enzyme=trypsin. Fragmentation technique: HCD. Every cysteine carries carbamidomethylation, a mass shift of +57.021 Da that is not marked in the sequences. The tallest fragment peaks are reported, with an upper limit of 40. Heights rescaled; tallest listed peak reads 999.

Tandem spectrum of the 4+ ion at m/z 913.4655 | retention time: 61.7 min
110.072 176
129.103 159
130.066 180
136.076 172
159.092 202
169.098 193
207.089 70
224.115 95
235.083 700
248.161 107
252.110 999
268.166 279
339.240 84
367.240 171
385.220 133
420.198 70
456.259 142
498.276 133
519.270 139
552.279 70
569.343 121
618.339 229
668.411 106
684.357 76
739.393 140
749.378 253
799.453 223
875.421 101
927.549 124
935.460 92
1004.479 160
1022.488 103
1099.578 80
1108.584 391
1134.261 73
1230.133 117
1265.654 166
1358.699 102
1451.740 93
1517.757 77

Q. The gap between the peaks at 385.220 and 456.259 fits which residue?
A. gap=71.039; residue=alanine (A); residue mass=71.037

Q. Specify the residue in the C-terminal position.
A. Lysine, K.

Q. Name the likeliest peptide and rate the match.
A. NHPAVVMWSVANEPASHLESAGYYLKMVIAHTK
Reliability: 99%
Other possibilities: nothing close

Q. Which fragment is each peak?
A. 110.072 imm(H), 129.103 y1-H2O, 136.076 imm(Y), 159.092 imm(W), 169.098 int PA, 224.115 a2, 235.083 b2-NH3, 248.161 y2, 252.110 b2, 268.166 int PAV, 385.220 y3, 420.198 b4, 456.259 y4, 498.276 int PAVVM, 519.270 b5, 552.279 b10-H2O^2+, 569.343 y5, 618.339 b6, 668.411 y6, 684.357 int PAVVMW, 739.393 y20^3+, 749.378 b7, 799.453 y7, 927.549 y8, 935.460 b8, 1004.479 b9-H2O, 1022.488 b9, 1099.578 y20-H2O^2+, 1108.584 y20^2+, 1230.133 y22^2+, 1265.654 y23^2+, 1358.699 y25^2+, 1451.740 y26^2+